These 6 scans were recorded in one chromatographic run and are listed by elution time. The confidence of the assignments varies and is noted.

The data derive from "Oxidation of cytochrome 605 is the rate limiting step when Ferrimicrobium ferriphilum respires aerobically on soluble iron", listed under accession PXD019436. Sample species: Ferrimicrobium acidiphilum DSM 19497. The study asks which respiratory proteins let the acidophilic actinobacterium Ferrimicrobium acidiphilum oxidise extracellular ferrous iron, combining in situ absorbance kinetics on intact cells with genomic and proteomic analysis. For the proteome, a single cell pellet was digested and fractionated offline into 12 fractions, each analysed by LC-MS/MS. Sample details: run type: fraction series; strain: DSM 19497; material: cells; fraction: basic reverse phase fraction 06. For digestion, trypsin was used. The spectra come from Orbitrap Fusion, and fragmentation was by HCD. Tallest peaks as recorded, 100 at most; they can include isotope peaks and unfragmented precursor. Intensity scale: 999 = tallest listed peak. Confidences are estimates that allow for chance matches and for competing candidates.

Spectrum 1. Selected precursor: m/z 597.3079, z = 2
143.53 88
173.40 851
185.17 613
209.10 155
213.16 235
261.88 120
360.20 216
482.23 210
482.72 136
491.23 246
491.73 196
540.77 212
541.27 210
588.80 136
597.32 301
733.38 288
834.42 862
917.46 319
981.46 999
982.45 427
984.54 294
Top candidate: IVM(ox)TTEDGIAK
Conf.: fairly confident
Also possible: none
Mass error: +0.3 ppm
Bonds covered: 4 of 10
Organism: Ferrimicrobium acidiphilum
Peaks accounted for:
733.38 → y7+
834.42 → y8+ +T
981.46 → y9+ +M(ox)
491.23 → y9++
540.77 → y10++ +V
213.16 → b2+ +IV
360.20 → b3+ +M(ox)
917.46 → y9-CH4SO+
482.23 → y9-H2O++
482.72 → y9-NH3++
185.17 → a2+
588.80 → p-NH3++
491.73 → y9++ isotope
541.27 → y10++ isotope

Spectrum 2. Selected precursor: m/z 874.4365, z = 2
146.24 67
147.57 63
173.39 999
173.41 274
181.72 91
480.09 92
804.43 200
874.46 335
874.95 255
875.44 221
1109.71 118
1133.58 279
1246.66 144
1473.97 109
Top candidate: MNQQLDTLGIEDSKR
Conf.: tentative
Also possible: none
Peaks accounted for:
804.43 → y7+
1133.58 → y10+ +DTL
1246.66 → y11+ +L

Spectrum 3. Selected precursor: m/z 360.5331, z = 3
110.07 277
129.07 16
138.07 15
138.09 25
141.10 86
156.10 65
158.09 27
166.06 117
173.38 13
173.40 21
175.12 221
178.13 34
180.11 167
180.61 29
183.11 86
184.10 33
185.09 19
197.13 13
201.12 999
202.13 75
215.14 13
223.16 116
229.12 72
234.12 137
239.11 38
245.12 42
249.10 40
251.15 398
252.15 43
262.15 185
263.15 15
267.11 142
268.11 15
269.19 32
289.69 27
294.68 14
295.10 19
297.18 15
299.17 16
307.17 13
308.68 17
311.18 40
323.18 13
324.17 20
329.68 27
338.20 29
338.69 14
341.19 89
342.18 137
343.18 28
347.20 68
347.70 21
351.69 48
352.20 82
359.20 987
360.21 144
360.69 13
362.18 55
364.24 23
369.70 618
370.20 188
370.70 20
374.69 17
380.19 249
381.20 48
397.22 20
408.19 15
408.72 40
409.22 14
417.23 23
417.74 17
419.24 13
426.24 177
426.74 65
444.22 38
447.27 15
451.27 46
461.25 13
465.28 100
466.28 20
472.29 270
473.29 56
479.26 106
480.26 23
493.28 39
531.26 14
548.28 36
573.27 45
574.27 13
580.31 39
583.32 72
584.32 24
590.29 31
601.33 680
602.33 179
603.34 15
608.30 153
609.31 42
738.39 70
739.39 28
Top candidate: DLLHEIPSR
Conf.: confident
Also possible: none
Mass error: +0.3 ppm
Bonds covered: 7 of 8
Organism: Ferrimicrobium acidiphilum
Peaks accounted for:
175.12 → y1+ +R
262.15 → y2+ +S
180.11 → y3++ +P
472.29 → y4+ +I
601.33 → y5+ +E
738.39 → y6+ +H
369.70 → y6++
426.24 → y7++ +L
229.12 → b2+ +DL
479.26 → b4+ +LH
608.30 → b5+ +E
158.09 → y1-NH3+
245.12 → y2-NH3+
341.19 → y3-H2O+
342.18 → y3-NH3+
583.32 → y5-H2O+
417.23 → y7-H2O++
461.25 → b4-H2O+
590.29 → b5-H2O+
352.20 → b6-H2O++
201.12 → a2+
451.27 → a4+
580.31 → a5+
185.09 → int. PS
223.16 → int. LH-CO
239.11 → int. HE-CO
249.10 → int. HE-H2O
251.15 → int. LH
267.11 → int. HE
362.18 → int. LHE-H2O
364.24 → int. LLH
380.19 → int. LHE
493.28 → int. LLHE
110.07 → H immonium
180.61 → y3++ isotope
202.13 → a2+ isotope
252.15 → int. LH isotope
263.15 → y2+ isotope
268.11 → int. HE isotope
343.18 → y3-NH3+ isotope
370.20 → y6++ isotope
370.70 → y6++ 2nd isotope
381.20 → int. LHE isotope
417.74 → y7-H2O++ isotope
426.74 → y7++ isotope
473.29 → y4+ isotope
480.26 → b4+ isotope
584.32 → y5-H2O+ isotope
602.33 → y5+ isotope
603.34 → y5+ 2nd isotope
609.31 → b5+ isotope
739.39 → y6+ isotope

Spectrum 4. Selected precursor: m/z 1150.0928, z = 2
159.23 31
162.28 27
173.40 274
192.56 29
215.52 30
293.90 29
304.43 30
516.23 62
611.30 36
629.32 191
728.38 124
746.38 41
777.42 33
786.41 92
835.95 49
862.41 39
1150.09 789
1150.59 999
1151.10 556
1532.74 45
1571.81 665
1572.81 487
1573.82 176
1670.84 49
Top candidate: SAEVELVPQSTLAIDDAGEARK
Conf.: tentative
Also possible: none
Peaks accounted for:
746.38 → y7+
1571.81 → y15+
786.41 → y15++
835.95 → y16++ +V
516.23 → b5+
629.32 → b6+ +L
728.38 → b7+ +V
611.30 → b6-H2O+
1150.09 → p++
1150.59 → p++ isotope
1151.10 → p++ 2nd isotope
1572.81 → y15+ isotope
1573.82 → y15+ 2nd isotope

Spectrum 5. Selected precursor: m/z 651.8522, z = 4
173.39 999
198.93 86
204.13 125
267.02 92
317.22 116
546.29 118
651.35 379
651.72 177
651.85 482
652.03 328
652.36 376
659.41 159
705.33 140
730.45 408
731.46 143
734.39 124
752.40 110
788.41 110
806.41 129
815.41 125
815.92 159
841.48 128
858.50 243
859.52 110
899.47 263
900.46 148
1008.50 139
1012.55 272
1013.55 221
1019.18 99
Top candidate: HIATDLTFIKWM(ox)SSVQAQTILGK
Conf.: fairly confident
Also possible: none
Mass error: +0.6 ppm
Bonds covered: 8 of 22
Organism: Ferrimicrobium acidiphilum
Peaks accounted for:
204.13 → y2+ +GK
317.22 → y3+ +L
659.41 → y6+ +QTI
730.45 → y7+ +A
858.50 → y8+ +Q
752.40 → b7+
899.47 → b8+ +F
1012.55 → b9+ +I
841.48 → y8-NH3+
788.41 → y14-NH3++
734.39 → b7-H2O+
815.41 → b14-H2O++
815.92 → b14-NH3++
651.85 → p++++
731.46 → y7+ isotope
1013.55 → b9+ isotope

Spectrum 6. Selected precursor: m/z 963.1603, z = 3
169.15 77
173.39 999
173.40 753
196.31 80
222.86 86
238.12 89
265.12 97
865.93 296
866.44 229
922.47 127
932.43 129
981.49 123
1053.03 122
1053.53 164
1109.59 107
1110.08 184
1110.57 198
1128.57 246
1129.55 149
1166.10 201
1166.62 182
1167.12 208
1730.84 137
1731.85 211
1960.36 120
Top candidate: EVGDGVILNFLPASLAEMVVSEFSAHR
Conf.: tentative
Also possible: none
Peaks accounted for:
1730.84 → y16+
865.93 → y16++
922.47 → y17++ +L
1053.03 → y19++ +NF
1109.59 → y20++ +L
1166.10 → y21++ +I
1053.53 → y19++ isotope
1731.85 → y16+ isotope